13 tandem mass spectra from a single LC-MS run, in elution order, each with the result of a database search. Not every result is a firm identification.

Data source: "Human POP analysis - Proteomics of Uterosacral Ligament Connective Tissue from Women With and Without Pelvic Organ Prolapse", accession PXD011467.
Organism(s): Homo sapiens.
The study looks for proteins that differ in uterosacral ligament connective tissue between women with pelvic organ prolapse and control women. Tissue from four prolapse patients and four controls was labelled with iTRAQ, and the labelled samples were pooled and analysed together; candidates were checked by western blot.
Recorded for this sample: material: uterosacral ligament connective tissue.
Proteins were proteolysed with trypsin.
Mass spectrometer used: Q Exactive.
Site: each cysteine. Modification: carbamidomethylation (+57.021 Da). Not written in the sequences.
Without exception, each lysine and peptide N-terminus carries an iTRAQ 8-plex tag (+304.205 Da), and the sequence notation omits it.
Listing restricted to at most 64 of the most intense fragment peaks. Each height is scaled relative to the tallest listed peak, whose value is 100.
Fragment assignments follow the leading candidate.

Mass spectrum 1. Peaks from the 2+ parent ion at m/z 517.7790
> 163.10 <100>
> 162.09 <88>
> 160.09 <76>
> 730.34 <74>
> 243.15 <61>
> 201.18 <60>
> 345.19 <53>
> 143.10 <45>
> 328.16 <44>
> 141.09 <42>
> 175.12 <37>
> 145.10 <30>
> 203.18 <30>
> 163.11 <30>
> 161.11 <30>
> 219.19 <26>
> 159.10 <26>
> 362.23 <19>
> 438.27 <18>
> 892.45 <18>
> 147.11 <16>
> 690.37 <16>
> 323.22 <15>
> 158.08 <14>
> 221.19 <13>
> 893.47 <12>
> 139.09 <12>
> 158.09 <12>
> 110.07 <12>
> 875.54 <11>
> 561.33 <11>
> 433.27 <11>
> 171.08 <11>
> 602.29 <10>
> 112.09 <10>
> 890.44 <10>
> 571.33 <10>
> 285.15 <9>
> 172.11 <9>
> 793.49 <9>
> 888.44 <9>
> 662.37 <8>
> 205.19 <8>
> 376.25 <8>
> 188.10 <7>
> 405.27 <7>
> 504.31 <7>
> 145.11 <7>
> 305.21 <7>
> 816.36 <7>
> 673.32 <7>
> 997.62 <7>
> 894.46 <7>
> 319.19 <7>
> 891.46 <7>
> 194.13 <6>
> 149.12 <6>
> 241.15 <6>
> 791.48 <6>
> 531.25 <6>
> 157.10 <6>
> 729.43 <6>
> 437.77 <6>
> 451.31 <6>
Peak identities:
175.12,y1
345.19,y3
531.25,y5
602.29,y6
673.32,y7
362.23,b1
433.27,b2
504.31,b3
561.33,b4
690.37,b5
158.09,y1-NH3
328.16,y3-NH3
405.27,a2
662.37,a5
112.09,imm R-NH3
Best candidate: GAAGEP[+15.9949]GR
P(correct): 75%

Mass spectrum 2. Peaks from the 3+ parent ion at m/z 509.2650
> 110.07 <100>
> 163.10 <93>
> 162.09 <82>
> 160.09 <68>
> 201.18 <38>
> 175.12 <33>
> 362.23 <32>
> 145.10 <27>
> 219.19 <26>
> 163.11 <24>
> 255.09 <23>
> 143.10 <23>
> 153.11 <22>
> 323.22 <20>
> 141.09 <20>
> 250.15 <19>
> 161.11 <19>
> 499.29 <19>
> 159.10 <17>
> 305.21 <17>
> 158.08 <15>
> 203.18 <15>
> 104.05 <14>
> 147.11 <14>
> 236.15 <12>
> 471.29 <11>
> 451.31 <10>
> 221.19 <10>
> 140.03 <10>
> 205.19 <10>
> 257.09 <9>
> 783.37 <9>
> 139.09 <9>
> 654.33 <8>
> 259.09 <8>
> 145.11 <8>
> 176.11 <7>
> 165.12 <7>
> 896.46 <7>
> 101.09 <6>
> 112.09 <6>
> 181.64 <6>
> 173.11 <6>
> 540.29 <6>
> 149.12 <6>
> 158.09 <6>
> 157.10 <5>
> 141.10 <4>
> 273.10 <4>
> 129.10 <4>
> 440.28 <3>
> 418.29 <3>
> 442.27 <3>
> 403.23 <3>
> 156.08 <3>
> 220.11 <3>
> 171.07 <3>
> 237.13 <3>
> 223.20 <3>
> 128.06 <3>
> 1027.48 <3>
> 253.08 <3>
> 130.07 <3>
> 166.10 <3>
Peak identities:
175.12,y1
403.23,y3
540.29,y4
654.33,y5
783.37,y6
896.46,y7
1027.48,y8
362.23,b1
499.29,b2
250.15,b2^2
158.09,y1-NH3
471.29,a2
104.05,imm M
110.07,imm H
112.09,imm R-NH3
Best candidate: GHMLENHVER
P(correct): 99%

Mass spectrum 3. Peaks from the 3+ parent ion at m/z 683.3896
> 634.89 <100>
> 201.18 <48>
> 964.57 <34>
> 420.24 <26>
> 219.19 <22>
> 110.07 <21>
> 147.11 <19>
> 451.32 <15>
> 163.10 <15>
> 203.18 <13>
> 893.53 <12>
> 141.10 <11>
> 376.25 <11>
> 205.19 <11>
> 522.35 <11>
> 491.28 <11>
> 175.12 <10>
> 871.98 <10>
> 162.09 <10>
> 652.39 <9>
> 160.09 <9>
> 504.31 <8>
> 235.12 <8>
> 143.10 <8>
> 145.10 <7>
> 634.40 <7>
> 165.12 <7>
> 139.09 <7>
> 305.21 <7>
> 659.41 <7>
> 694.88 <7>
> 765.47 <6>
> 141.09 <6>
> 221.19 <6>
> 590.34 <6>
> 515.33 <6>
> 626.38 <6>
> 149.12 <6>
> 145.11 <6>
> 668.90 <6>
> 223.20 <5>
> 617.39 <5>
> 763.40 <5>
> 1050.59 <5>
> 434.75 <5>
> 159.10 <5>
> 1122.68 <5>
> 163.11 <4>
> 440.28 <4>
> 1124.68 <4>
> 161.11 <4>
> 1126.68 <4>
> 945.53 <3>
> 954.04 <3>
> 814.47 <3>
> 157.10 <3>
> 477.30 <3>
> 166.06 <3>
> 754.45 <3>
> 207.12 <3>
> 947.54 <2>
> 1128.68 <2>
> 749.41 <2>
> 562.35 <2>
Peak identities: none made
Best candidate: none found

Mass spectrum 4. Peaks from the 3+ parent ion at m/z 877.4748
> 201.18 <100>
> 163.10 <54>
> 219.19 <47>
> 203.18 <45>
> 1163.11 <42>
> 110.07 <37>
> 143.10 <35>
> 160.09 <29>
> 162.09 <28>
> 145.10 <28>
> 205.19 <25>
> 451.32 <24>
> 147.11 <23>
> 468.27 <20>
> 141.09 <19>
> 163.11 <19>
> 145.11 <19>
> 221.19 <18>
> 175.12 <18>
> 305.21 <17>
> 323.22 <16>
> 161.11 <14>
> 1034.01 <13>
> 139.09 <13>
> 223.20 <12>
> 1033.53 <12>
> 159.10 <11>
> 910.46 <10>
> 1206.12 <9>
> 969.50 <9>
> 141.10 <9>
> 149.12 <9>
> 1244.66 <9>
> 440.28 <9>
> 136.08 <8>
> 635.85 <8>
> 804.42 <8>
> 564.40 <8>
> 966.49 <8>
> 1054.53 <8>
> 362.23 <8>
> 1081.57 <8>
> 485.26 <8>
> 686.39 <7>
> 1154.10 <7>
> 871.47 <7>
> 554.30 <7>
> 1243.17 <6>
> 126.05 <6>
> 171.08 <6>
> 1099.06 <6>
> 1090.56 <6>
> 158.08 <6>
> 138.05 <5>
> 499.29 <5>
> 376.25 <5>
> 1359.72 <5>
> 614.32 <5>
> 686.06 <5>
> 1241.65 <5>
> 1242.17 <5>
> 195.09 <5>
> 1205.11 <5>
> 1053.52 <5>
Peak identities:
451.32,y1
564.40,y2
635.85,y7^2
1081.57,y12^2
468.27,b1
1359.72,b6
1033.53,b11^2
440.28,a1
871.47,parent-NH3^3
136.08,imm Y
305.21,whole tag
Best candidate: YSQKEDRYEEEIK at M+1
P(correct): 40%

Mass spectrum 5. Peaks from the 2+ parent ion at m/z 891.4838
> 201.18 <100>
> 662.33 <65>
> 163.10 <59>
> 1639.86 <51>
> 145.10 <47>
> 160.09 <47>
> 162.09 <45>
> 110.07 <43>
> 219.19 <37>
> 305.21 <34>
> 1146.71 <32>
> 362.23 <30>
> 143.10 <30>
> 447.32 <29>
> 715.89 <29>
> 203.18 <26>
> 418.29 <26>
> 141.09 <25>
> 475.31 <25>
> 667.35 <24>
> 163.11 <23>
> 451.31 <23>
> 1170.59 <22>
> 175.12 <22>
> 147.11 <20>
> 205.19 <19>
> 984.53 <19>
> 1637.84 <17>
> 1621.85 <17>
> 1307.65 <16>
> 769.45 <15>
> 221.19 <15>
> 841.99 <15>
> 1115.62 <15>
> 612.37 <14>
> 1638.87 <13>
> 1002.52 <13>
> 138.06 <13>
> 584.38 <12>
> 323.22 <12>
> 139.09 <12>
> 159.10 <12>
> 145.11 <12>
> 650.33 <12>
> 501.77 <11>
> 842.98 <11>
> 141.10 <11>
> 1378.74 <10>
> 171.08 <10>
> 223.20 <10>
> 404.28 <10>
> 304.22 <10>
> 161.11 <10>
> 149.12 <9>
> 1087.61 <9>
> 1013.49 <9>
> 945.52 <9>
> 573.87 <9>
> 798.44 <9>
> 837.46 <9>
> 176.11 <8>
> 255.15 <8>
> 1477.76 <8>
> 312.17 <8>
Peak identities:
175.12,y1
667.35,y7
837.46,y9
984.53,y10
1170.59,y12
1307.65,y13
362.23,b1
475.31,b2
612.37,b3
798.44,b5
945.52,b6
1002.52,b7
501.77,b7^2
1115.62,b8
255.15,y2-NH3
312.17,y3-NH3
650.33,y7-NH3
447.32,a2
584.38,a3
1087.61,a8
110.07,imm H
Best candidate: GLHGEFGLP[+15.9949]GPAGPR
P(correct): 65%

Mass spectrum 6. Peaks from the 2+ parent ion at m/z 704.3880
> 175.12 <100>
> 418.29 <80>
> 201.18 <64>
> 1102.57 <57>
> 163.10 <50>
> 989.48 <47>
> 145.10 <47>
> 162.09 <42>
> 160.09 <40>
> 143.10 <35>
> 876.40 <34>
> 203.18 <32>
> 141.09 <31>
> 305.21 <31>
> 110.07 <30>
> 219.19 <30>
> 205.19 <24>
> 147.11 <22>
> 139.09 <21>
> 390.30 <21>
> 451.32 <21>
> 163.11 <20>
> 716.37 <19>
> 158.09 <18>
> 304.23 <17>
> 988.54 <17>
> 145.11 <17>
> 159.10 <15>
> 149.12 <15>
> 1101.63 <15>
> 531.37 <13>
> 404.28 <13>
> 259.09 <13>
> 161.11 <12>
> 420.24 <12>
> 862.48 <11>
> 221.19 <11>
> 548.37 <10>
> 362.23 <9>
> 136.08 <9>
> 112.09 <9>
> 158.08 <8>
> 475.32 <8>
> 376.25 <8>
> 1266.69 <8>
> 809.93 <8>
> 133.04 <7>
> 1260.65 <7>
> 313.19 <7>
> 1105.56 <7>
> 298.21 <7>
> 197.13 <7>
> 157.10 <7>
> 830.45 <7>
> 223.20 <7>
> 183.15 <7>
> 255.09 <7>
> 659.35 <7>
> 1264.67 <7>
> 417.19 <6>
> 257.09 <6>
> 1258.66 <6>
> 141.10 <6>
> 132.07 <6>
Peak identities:
175.12,y1
659.35,y7
716.37,y8
876.40,y9
989.48,y10
418.29,b1
862.48,b6
158.09,y1-NH3
390.30,a1
112.09,imm R-NH3
133.04,imm C(cam)
Best candidate: LLCGGGIAADR at M+1
P(correct): 99%

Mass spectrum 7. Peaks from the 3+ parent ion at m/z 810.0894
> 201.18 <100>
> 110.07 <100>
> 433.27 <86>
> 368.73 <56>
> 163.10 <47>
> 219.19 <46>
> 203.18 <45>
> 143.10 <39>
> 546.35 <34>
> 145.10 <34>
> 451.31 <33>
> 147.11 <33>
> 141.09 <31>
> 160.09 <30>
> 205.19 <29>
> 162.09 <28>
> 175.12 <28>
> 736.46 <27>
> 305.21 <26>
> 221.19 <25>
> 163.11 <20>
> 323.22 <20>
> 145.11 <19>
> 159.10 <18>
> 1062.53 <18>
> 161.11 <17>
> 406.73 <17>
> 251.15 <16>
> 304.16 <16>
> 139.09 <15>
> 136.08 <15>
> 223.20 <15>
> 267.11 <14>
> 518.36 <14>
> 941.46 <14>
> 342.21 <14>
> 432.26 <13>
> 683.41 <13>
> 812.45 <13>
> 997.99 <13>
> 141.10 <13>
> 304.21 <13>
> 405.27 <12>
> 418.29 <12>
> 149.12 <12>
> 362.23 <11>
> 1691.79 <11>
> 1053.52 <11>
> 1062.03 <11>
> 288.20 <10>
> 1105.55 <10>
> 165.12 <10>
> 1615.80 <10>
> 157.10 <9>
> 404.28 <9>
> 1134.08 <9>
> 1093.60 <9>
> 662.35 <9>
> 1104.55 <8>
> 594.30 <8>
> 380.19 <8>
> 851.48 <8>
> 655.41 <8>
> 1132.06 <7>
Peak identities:
451.31,y1
304.21,y2^2
736.46,y3
368.73,y3^2
851.48,y4
1093.60,y6
662.35,y8^2
1615.80,y10
941.46,y12^2
997.99,y13^2
433.27,b1
546.35,b2
683.41,b3
342.21,b3^2
812.45,b4
406.73,b4^2
1104.55,b6
1691.79,b11
594.30,b7-H2O^2
405.27,a1
518.36,a2
655.41,a3
380.19,internal LHE
110.07,imm H
136.08,imm Y
305.21,whole tag
1105.55,b6+i
Best candidate: QLHEYETELEDERK at M+1
P(correct): 99%

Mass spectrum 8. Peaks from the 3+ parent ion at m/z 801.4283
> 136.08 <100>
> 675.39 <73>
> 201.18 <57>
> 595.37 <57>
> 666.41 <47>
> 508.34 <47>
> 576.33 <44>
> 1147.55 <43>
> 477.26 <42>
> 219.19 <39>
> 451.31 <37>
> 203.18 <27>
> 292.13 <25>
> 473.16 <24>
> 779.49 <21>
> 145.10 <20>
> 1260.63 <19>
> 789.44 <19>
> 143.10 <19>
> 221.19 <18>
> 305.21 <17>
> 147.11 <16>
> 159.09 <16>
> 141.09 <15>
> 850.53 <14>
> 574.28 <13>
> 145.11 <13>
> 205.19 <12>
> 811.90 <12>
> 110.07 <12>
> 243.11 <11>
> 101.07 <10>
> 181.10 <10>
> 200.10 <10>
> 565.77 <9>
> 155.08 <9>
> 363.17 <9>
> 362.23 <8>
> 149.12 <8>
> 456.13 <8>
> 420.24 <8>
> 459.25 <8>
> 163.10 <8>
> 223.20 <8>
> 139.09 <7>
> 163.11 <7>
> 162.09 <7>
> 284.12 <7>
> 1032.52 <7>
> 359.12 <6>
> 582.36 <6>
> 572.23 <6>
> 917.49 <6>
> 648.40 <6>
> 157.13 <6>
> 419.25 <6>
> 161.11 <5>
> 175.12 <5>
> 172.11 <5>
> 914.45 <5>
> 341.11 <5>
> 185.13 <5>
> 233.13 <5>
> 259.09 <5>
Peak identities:
451.31,y1
508.34,y2
595.37,y3
666.41,y4
779.49,y5
850.53,y6
362.23,b1
477.26,b2
576.33,b3
675.39,b4
789.44,b5
917.49,b6
1032.52,b7
1147.55,b8
1260.63,b9
648.40,y4-H2O
459.25,b2-H2O
157.13,internal AL-CO
172.11,internal QA-CO
185.13,internal AL
200.10,internal QA
243.11,internal NQ
292.13,internal YQ
359.12,internal QDD
363.17,internal YQA
473.16,internal NQDD
101.07,imm Q
136.08,imm Y
305.21,whole tag
Best candidate: GDVVNQDDLYQALASGK at M+1
P(correct): 98%

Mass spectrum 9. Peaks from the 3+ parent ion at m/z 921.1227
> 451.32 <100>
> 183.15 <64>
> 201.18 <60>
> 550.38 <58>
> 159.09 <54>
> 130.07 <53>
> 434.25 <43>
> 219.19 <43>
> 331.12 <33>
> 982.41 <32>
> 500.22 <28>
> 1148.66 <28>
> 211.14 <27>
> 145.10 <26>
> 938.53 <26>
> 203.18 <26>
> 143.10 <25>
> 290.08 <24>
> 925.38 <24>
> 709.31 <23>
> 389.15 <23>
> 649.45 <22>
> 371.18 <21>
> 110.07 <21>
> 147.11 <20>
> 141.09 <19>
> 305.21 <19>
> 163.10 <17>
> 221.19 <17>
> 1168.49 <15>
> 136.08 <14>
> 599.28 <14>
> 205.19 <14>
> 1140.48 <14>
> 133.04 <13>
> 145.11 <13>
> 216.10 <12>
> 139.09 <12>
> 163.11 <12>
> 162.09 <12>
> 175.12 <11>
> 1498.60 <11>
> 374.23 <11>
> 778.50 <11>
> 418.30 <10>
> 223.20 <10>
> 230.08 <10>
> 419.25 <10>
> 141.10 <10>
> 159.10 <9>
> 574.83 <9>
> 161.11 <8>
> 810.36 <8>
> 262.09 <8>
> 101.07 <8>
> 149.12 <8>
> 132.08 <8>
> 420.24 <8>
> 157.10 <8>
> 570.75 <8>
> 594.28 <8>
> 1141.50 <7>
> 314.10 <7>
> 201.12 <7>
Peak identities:
451.32,y1
550.38,y2
649.45,y3
778.50,y4
938.53,y5
1148.66,y7
574.83,y7^2
434.25,b1
594.28,b2
709.31,b3
810.36,b4
925.38,b5
982.41,b6
1168.49,b7
1498.60,b10
1140.48,a7
331.12,internal TND
389.15,internal CEV
599.28,internal PICEV
133.04,imm C(cam)
159.09,imm W
305.21,whole tag
Best candidate: ECDTDGWTNDIPICEVVK at M+2
P(correct): 99%

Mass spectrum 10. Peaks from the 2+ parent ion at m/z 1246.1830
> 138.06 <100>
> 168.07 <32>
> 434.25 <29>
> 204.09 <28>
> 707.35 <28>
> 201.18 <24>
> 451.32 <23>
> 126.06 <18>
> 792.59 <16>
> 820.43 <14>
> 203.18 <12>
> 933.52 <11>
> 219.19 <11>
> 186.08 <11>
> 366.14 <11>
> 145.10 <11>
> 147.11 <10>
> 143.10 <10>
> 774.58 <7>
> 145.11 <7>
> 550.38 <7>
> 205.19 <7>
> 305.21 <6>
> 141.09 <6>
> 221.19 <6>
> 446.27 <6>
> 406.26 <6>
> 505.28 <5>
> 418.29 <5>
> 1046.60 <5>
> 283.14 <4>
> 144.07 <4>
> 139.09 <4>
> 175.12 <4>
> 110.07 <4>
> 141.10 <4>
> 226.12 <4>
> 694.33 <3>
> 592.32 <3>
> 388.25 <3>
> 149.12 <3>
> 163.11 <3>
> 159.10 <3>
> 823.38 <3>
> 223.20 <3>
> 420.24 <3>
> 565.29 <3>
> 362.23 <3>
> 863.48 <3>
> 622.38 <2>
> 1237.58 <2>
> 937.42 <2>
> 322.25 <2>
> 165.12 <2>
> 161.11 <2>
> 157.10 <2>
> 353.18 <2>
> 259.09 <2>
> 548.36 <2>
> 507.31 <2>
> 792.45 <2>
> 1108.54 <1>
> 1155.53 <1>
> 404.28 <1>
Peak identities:
451.32,y1
550.38,y2
434.25,b1
592.32,b3
707.35,b4
820.43,b5
933.52,b6
1046.60,b7
406.26,a1
305.21,whole tag
Best candidate: EASDIILTDDNFTSIVK at M+2
P(correct): 98%

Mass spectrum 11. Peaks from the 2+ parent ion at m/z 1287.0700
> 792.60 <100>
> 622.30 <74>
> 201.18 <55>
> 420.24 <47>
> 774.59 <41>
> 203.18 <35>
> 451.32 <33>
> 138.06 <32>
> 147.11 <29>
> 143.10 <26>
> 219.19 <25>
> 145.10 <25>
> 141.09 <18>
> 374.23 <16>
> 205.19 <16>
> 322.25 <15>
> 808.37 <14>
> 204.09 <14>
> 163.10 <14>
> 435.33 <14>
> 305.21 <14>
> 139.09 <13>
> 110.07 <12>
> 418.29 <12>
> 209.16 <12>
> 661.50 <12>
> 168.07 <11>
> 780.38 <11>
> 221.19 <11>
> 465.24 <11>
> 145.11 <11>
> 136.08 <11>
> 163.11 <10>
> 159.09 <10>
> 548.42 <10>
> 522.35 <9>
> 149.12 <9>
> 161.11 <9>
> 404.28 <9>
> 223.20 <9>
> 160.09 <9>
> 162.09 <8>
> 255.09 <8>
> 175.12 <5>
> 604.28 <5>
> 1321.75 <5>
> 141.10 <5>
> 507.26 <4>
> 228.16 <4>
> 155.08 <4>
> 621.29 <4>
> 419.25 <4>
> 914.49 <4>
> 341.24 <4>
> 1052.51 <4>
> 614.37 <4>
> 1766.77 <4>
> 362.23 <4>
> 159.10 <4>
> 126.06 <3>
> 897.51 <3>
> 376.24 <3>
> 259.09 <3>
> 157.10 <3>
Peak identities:
451.32,y1
614.37,y2
914.49,y4
420.24,b1
507.26,b2
622.30,b3
808.37,b4
1052.51,b6
604.28,b3-H2O
780.38,a4
136.08,imm Y
159.09,imm W
305.21,whole tag
Best candidate: DSDWPFCSDEDWNYK at M+1
P(correct): 95%

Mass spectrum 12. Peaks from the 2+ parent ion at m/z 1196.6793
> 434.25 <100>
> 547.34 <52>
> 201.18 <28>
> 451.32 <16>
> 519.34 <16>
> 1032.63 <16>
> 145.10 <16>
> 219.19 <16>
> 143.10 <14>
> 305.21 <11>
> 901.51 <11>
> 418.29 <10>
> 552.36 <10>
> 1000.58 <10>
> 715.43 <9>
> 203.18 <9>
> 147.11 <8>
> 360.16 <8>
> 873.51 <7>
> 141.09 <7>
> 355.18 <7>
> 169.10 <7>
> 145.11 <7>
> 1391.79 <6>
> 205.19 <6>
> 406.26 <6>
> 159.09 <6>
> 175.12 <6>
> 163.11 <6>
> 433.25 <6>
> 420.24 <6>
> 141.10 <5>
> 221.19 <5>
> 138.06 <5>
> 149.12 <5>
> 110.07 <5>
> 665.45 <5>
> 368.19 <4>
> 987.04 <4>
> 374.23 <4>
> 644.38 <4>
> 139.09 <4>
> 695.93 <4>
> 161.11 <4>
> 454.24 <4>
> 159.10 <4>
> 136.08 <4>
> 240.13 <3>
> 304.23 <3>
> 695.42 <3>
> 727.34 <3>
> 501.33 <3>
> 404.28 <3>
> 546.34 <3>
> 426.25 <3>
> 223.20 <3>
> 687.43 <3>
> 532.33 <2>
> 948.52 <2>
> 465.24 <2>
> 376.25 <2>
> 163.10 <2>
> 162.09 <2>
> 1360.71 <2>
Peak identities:
451.32,y1
552.36,y2
665.45,y3
1032.63,y7
1391.79,y10
434.25,b1
547.34,b2
644.38,b3
715.43,b4
901.51,b5
1000.58,b6
406.26,a1
519.34,a2
687.43,a4
873.51,a5
141.10,internal PA-CO
169.10,internal PA
240.13,internal PAA
355.18,internal PAW
360.16,internal PFD
368.19,internal PAAQ
454.24,internal PAWV
159.09,imm W
Best candidate: EIPAWVPFDPAAQITK at M+1
P(correct): 99%

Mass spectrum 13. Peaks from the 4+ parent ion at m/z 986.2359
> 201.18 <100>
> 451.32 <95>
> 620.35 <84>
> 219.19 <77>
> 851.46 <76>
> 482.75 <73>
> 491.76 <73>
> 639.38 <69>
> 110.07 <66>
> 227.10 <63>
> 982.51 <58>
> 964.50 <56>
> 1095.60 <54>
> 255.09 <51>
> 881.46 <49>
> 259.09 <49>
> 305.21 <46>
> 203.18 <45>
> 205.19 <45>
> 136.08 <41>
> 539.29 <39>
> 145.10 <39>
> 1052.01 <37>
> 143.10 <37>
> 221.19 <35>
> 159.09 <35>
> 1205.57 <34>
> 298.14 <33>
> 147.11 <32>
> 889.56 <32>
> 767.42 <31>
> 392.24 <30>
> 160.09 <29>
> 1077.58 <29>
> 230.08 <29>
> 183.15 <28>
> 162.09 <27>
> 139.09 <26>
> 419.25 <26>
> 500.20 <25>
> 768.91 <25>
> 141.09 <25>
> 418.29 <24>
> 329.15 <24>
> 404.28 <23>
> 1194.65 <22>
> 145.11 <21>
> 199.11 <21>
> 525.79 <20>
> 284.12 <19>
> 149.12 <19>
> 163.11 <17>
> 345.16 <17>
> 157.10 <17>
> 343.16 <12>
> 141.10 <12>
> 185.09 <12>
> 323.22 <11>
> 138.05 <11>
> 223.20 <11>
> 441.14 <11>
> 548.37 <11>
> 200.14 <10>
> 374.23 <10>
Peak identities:
451.32,y1
639.38,y3
851.46,y5
1205.57,y8
1052.01,y16^2
392.24,b1
620.35,b3
767.42,b4
881.46,b5
982.51,b6
1095.60,b7
1194.65,b8
964.50,b6-H2O
1077.58,b7-H2O
329.15,internal VDN
343.16,internal DNI
500.20,internal PETGD
110.07,imm H
159.09,imm W
305.21,whole tag
Best candidate: SLDFNTLVDNISVDPETGDLWVGCHPN[+0.9840]GMK at M+2
P(correct): 90%